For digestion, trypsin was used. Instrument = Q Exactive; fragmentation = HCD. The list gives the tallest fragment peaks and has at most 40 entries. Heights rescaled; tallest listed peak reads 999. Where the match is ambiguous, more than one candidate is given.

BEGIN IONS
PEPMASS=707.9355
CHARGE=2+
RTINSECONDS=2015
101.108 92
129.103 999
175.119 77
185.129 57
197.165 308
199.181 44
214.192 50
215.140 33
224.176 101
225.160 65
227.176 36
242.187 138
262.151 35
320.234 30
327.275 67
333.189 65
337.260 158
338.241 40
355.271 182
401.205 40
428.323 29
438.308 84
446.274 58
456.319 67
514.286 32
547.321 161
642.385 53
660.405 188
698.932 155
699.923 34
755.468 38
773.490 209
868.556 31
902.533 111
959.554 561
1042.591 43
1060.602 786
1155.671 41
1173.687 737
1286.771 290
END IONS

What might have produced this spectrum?
#1 KLLTGELLTLASR: high

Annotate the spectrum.
1060.602 [y10], 1173.687 [y11], 959.554 [y9], 1286.771 [y12], 773.490 [y7], 660.405 [y6], 355.271 [b3], 547.321 [y5], 337.260 [b3-H2O], 698.932 [p-H2O++], 242.187 [b2], 902.533 [y8], 224.176 [b2-H2O], 101.108 [a1], 438.308 [b4-H2O], 175.119 [y1], 327.275 [a3], 456.319 [b4], 225.160 [b2-NH3], 333.189 [y3], 446.274 [y4], 185.129 [int LA], 642.385 [b6], 214.192 [a2], 199.181 [int LL-CO], 1042.591 [y10-H2O], 1155.671 [y11-H2O], 338.241 [b3-NH3], 401.205 [int LTGE], 755.468 [b7], 227.176 [int LL], 262.151 [y2], 215.140 [int LT], 868.556 [b8], 428.323 [a4]

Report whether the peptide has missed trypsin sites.
1 in total, after K1.

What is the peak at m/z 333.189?
m/z 333.189, ion y3, the last 3 residues (ASR), charge 1+.

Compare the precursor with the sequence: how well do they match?
The theoretical value, m/z 707.9350, yields a relative error of +0.7 ppm.